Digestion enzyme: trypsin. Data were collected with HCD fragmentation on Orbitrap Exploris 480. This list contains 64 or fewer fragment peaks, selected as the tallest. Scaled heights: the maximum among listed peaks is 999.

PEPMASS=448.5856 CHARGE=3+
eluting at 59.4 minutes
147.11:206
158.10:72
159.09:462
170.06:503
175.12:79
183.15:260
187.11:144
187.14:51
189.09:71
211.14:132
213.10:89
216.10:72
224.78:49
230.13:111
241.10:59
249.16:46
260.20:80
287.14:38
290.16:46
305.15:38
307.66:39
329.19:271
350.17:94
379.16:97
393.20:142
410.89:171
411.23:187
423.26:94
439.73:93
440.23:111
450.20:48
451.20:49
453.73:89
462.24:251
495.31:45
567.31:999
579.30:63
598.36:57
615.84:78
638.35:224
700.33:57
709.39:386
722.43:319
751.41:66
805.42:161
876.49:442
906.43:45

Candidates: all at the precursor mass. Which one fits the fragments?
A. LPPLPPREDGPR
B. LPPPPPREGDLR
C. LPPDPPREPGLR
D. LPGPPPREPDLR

Pick A, LPPLPPREDGPR.

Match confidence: very high
Annotation: {"y1": 175.12, "y3": 329.19, "y5^2+": 287.14, "y8^2+": 462.24, "y10^2+": 567.31, "y11^2+": 615.84, "y11^3+": 410.89, "b2": 211.14, "y8-NH3^2+": 453.73, "a2": 183.15, "y11^3+ M+1": 411.23}